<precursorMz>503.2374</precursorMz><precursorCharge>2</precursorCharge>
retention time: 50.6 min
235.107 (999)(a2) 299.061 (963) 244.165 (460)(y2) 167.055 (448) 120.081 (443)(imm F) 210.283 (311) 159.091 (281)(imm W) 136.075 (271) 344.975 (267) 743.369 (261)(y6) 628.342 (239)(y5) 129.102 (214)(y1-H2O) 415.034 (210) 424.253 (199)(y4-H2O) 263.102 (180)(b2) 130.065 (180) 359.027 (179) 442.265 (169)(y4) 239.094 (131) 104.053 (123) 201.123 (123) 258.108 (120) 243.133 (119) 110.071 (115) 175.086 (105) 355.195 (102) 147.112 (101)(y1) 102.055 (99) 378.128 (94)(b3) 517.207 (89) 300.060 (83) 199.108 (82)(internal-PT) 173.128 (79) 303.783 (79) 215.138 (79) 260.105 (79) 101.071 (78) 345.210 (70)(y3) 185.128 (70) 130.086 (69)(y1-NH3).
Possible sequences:
1) DFDWPTPK	confident
PTMs: none
Elemental formula: C48H64N10O14
Monoisotopic mass: 1004.4603 Da
Precursor error: -0.1 ppm
Explained intensity: 46%
Bonds covered: 6 of 7
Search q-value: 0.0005
Source protein: Mucin-5AC-like (LOC116289460, A0A6P8H780)
Residues: 719-726
Precursor neutral mass: 1004.460 Da
Stretches of unproven order: D1-F2

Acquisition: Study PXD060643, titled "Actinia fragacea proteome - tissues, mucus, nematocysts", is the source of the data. The sample material stems from Actinia fragacea. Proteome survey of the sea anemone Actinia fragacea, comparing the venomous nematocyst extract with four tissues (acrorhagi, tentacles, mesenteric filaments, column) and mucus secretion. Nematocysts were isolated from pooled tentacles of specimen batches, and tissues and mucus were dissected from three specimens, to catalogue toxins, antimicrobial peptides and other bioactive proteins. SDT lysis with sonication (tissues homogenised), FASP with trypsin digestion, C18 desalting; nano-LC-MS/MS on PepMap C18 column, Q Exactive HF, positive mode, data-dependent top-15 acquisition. Recorded for this sample: extract: SDT buffer protein extract, trypsin digest. The peptides result from digestion with trypsin. Run on Q Exactive HF, fragmented with HCD.